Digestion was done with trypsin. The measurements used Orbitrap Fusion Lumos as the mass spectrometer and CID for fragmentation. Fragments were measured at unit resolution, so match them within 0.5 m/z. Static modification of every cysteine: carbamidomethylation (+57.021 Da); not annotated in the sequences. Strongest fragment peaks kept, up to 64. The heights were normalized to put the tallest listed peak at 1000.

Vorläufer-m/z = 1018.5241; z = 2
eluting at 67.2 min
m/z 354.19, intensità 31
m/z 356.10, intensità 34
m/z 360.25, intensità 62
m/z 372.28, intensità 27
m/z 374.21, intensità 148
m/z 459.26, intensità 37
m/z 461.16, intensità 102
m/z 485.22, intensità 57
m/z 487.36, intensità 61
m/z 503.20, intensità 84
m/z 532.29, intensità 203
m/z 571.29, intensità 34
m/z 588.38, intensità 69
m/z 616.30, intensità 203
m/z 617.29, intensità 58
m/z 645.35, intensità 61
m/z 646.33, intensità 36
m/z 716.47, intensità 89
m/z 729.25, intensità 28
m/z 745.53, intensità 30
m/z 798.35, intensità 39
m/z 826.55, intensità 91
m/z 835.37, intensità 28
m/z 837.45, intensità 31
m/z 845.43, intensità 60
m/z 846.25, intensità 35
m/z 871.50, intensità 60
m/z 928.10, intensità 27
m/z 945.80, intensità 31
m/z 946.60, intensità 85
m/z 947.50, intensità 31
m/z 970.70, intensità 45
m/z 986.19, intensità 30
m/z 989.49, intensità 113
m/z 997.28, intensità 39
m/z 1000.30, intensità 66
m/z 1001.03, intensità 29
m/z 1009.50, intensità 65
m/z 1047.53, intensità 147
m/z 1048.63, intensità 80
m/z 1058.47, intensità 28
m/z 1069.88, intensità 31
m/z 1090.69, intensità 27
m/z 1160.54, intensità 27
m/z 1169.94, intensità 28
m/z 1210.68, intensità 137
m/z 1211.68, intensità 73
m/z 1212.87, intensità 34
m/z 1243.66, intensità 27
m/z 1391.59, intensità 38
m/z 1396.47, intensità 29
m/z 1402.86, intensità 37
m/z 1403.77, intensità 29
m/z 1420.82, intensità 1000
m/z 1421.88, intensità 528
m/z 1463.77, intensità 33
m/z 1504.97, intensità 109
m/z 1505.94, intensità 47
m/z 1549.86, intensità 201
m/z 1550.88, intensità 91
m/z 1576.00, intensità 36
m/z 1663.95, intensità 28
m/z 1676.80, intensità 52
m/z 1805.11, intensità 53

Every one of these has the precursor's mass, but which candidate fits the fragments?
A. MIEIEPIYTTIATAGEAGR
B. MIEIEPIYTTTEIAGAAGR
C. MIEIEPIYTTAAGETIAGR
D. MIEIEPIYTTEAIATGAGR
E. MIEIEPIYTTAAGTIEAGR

Pick D, MIEIEPIYTTEAIATGAGR.

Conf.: high, 99%
Fragment assignments:
356.10 → b3-H2O
360.25 → y4
374.21 → b3
459.26 → a4
461.16 → y5
487.36 → b4
532.29 → y6
588.38 → a5
616.30 → b5
617.29 → b5 iso1
645.35 → y7
716.47 → y8
826.55 → b7
845.43 → y9
846.25 → y9 iso1
946.60 → y10
947.50 → y10 iso1
989.49 → b8
1047.53 → y11
1048.63 → y11 iso1
1090.69 → b9
1210.68 → y12
1211.68 → y12 iso1
1391.59 → b12
1402.86 → y14-H2O
1420.82 → y14
1421.88 → y14 iso1
1504.97 → b13
1505.94 → b13 iso1
1549.86 → y15
1550.88 → y15 iso1
1576.00 → b14
1676.80 → b15
1805.11 → b17